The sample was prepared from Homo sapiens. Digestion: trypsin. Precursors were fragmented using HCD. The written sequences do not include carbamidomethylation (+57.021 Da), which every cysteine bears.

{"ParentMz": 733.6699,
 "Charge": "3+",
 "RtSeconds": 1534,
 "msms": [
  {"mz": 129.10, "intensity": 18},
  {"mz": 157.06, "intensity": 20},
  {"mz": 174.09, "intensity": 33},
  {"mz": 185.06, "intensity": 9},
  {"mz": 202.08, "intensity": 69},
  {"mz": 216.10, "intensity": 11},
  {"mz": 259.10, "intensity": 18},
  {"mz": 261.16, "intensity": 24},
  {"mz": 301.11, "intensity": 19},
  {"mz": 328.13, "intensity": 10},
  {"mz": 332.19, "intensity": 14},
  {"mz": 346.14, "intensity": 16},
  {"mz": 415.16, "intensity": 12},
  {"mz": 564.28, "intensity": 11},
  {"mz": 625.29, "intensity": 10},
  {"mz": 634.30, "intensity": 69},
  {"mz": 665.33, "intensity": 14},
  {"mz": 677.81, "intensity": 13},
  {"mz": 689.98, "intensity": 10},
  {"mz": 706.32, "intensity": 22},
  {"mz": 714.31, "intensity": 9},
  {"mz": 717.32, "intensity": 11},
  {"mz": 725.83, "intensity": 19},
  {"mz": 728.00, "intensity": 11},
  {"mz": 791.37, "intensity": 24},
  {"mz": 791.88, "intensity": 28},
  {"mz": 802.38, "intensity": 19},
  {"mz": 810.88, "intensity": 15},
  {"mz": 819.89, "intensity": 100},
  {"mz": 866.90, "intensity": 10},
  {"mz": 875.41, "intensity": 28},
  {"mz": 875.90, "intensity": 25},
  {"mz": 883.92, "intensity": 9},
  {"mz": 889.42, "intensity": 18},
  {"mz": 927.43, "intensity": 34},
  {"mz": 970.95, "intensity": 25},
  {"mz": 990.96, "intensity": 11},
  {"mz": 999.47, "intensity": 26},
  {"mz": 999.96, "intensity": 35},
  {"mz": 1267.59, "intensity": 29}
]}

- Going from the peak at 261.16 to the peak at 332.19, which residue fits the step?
  The match is alanine (A): gap 71.03, residue mass 71.04.

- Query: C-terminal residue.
  K (lysine).

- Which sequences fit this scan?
  NSGSSQGLGGSPGSHSHTTMANK [99%]

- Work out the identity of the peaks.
  819.89,y17++
634.30,y12++
202.08,b2
927.43,y19++
174.09,a2
1267.59,y12
875.41,y18-NH3++
791.88,y16++ isotope
999.47,y21++
970.95,y20++
261.16,y2
791.37,y16++
706.32,y14++
725.83,y15-H2O++
259.10,b3
129.10,y1-H2O
889.42,y8
346.14,b4
810.88,y17-H2O++
665.33,y6
332.19,y3
677.81,y13++
415.16,b5-H2O
564.28,y5
216.10,int(SQ)
728.00,precursor-NH3+++
625.29,y12-H2O++
328.13,b4-H2O
714.31,b8-NH3
883.92,y18++
185.06,b2-NH3

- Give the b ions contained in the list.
  b2, b3 and b4.